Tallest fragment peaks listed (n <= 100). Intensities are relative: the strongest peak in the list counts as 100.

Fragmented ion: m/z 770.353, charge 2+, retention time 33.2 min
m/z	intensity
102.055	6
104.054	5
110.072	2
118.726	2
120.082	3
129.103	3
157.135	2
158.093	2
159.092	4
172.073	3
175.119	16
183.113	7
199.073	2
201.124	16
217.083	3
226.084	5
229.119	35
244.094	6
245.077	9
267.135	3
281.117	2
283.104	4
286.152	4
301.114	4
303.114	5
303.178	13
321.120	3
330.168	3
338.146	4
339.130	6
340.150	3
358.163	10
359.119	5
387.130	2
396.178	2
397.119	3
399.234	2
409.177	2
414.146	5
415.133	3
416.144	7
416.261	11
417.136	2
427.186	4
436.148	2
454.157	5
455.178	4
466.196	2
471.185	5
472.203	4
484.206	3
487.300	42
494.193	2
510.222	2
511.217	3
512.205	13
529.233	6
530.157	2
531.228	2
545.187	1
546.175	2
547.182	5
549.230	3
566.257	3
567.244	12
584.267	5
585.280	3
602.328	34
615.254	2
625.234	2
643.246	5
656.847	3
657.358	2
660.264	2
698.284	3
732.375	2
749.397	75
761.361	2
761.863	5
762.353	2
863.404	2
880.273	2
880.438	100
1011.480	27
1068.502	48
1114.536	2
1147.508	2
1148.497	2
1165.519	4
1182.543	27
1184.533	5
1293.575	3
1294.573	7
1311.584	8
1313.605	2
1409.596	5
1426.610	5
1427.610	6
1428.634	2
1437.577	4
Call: LDENGMMFDALQR
Confidence: 0.99
PTMs: none | Formula: C64H102N18O22S2 | Explained intensity: 77% | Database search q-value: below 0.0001 | Protein's organism: Methanococcus maripaludis | Neutral mass: 1538.691 Da
Peaks accounted for:
102.055 → immonium E
104.054 → immonium M
120.082 → immonium F
158.093 → y1-NH3
172.073 → int NG
175.119 → y1
201.124 → a2
217.083 → int DE-CO
226.084 → int EN-H2O
229.119 → b2
244.094 → int EN
245.077 → int DE
283.104 → int ENG-H2O
286.152 → y2-NH3
301.114 → int ENG
303.114 → int NGM
303.178 → y2
330.168 → a3
340.150 → b3-H2O
358.163 → b3
359.119 → int DEN
399.234 → y3-NH3
416.144 → int DENG
416.261 → y3
455.178 → b4-NH3
472.203 → b4
487.300 → y4
511.217 → b5-H2O
512.205 → b5-NH3
602.328 → y5
643.246 → b6-NH3
660.264 → b6
732.375 → y6-NH3
749.397 → y6
863.404 → y7-NH3
880.438 → y7
1011.480 → y8
1068.502 → y9
1165.519 → y10-NH3
1182.543 → y10
1293.575 → y11-H2O
1311.584 → y11
1409.596 → y12-NH3
1426.610 → y12
1427.610 → y12 13C

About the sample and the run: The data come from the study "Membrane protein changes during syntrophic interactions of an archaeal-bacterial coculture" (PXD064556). Organisms in this study: Nitratidesulfovibrio vulgaris str. Hildenborough and Methanococcus maripaludis S2. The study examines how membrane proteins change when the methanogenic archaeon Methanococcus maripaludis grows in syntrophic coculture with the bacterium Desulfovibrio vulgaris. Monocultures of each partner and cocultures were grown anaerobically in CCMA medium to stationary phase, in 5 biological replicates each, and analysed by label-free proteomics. Recorded for this sample: material: whole cells; medium: CCMA medium, anaerobic, 37 °C; time: stationary phase. The protein sample was treated with trypsin for digestion. These are HCD spectra acquired on Orbitrap Exploris 480.